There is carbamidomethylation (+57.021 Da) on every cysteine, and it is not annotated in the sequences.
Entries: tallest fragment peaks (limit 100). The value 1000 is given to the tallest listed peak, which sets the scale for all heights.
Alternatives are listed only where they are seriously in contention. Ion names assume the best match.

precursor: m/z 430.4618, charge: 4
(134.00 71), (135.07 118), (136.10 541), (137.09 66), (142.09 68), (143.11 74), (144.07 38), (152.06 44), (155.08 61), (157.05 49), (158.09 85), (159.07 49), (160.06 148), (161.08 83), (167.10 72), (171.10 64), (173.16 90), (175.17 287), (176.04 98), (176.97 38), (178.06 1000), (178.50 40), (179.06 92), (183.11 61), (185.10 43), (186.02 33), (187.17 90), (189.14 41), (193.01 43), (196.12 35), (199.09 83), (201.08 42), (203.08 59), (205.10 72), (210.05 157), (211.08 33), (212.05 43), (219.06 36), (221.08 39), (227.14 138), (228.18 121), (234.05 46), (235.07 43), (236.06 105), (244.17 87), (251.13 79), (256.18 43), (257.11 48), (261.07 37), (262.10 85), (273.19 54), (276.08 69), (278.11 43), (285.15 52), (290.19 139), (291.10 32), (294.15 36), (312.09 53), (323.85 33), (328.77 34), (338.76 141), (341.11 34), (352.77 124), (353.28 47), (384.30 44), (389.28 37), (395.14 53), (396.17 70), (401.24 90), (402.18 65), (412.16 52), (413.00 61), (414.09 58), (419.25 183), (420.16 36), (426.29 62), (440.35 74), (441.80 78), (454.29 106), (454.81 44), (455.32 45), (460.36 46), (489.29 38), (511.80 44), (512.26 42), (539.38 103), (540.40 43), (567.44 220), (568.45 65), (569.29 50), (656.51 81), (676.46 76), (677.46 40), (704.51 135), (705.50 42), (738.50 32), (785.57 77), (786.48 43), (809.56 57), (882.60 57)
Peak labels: y1 +R = 175.17, y2 +D = 290.19, y3 +E = 419.25, y3^2 = 210.05, b2 +SR = 244.17, b4 +PL = 454.29, b5 +I = 567.44, b6 +H = 704.51, b6^2 = 352.77, y1-NH3 = 158.09, y3-H2O = 401.24, b2-NH3 = 227.14, a5 = 539.38, imm(Y) = 136.10, y3 isotope = 420.16, b5 isotope = 568.45, b6 isotope = 705.50
Putative peptide: SRPLIHFGNDYEDR (high, 99%)
Formula: C75H111N23O24
Mass error: +0.5 ppm
Share of listed intensity explained: 30%
Bonds covered: 7 of 13
Residues whose order the peaks leave open: S1-R2, P3-L4, F7-Y11

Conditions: Enzyme used for proteolysis: trypsin. Tandem mass spectra were obtained by HCD. Fragment m/z values are accurate only to about 0.5.